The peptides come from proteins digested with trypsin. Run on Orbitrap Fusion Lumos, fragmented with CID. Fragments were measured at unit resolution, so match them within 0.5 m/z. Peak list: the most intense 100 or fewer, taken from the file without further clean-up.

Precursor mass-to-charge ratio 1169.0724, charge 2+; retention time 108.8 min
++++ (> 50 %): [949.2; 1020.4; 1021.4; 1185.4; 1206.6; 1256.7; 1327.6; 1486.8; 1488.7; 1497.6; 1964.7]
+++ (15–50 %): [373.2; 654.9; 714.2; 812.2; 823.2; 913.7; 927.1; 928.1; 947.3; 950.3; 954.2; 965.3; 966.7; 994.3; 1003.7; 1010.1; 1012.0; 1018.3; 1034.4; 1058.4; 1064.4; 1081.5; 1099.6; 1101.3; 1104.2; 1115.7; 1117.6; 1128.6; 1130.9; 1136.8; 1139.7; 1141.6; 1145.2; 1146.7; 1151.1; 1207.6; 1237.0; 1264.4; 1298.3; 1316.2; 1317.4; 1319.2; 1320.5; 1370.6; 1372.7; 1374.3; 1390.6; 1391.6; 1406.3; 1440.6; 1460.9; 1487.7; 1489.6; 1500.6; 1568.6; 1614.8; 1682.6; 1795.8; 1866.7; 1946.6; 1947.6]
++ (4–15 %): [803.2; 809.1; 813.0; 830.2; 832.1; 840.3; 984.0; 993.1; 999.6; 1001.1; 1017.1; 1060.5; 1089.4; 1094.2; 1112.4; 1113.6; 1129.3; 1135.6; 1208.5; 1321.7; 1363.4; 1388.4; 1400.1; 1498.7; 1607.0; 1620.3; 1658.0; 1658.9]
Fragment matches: 373.2: y3+, 714.2: y5+, 1128.6: y9+, 1185.4: y10+, 1256.7: y11+, 1327.6: y12+, 1440.6: y13+, 1497.6: y14+, 1568.6: y15+, 1682.6: y16+, 1795.8: y17+, 1866.7: y18+, 840.3: b9+, 1010.1: b11+, 1081.5: b12+, 1964.7: b20+, 823.2: b9-NH3+, 1064.4: b12-NH3+, 1946.6: b20-H2O+, 812.2: a9+, 1498.7: y14+ isotope
Likeliest peptide: NAGDIALNAGIAAGADDIC[+125.0477]IPEK
Match confidence: 0.99
PTMs: N-ethylmaleimide on C19; Formula: C99H161N27O36S; Monoisotopic mass: 2336.1318 Da; Intensity explained: 30%; Cleavages seen: 12 of 22; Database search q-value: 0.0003; Measured neutral mass: 2336.130 Da; Residues whose order the peaks leave open: N1-I5, A15-I18, C19-I20, P21-K23